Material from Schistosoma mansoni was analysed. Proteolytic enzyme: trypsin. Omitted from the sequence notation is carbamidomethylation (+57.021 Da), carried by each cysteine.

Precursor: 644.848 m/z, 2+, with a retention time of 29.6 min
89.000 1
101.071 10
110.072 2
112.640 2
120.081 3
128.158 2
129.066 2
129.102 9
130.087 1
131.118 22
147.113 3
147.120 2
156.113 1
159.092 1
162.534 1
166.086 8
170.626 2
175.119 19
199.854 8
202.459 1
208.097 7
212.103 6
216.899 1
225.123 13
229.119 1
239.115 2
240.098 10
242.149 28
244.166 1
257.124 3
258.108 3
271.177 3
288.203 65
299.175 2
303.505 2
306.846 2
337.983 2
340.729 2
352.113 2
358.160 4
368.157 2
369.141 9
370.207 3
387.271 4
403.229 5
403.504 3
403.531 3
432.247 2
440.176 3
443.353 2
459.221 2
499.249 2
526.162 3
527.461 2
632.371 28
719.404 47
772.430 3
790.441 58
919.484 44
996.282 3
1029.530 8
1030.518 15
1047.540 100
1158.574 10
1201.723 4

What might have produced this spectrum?
IQQEASGTSVLR 99%

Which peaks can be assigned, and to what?
101.071  immonium Q
175.119  y1
225.123  b2-NH3
240.098  int(QE-H2O)
242.149  b2
257.124  int(QQ)
258.108  int(QE)
271.177  y2-NH3
288.203  y2
370.207  b3
387.271  y3
499.249  b4
632.371  y6
719.404  y7
772.430  y8-H2O
790.441  y8
919.484  y9
1029.530  y10-H2O
1030.518  y10-NH3
1047.540  y10
1158.574  y11-NH3

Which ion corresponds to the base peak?
The peak at m/z 1047.540 comes from y10, that is, the last 10 residues (QEASGTSVLR), charge 1+.